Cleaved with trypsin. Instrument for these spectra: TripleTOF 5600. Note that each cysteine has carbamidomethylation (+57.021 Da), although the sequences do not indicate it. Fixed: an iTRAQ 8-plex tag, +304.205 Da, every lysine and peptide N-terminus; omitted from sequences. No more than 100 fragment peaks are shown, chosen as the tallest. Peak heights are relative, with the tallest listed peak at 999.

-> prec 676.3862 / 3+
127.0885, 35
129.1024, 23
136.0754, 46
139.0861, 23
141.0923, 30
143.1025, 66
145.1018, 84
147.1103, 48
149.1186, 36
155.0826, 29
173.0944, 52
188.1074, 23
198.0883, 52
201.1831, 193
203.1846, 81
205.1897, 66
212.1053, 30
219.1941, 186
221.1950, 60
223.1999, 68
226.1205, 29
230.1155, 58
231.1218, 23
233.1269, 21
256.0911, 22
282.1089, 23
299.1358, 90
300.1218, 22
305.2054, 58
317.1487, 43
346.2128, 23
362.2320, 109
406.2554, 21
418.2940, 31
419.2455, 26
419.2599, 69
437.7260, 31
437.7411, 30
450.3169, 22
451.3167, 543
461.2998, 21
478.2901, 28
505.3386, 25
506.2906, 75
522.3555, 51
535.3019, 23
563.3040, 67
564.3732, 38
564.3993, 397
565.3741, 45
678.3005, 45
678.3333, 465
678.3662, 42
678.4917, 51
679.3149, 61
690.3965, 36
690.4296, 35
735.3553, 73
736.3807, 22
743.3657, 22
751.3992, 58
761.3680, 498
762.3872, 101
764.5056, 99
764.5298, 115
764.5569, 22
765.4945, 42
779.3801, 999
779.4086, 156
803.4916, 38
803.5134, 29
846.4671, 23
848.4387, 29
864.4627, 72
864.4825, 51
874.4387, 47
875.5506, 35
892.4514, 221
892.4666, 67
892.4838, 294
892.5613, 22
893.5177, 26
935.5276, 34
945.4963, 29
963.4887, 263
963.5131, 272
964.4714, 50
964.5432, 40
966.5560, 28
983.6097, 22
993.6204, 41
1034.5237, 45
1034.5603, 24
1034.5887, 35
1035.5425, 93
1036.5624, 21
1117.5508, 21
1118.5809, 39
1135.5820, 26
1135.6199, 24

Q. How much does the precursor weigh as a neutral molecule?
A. First m/z − 1.00728, then × 3: 2026.137 Da.

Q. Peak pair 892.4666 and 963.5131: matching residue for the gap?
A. The gap equals 71.0465 and corresponds to alanine (A), which has a residue mass of 71.0371.

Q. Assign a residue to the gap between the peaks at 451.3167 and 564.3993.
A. The two peaks differ by 113.0826; this matches leucine or isoleucine (L/I), residue mass 113.0841.

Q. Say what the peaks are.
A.
m/z 451.32: y1
m/z 564.40: y2
m/z 764.53: y4
m/z 892.56: y5
m/z 993.62: y6
m/z 362.23: b1
m/z 419.26: b2
m/z 506.29: b3
m/z 563.30: b4
m/z 678.33: b5
m/z 779.38: b6
m/z 892.47: b7
m/z 963.51: b8
m/z 1034.52: b9
m/z 1135.58: b10
m/z 875.55: y5-NH3
m/z 761.37: b6-H2O
m/z 945.50: b8-H2O
m/z 478.29: a3

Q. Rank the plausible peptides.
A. GGSGDTLAATQSLLK (prob. 99%)

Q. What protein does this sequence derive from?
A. Spectrin alpha, erythrocytic 1 (SPTA1, A0ABI7X200), residues 1864 to 1878.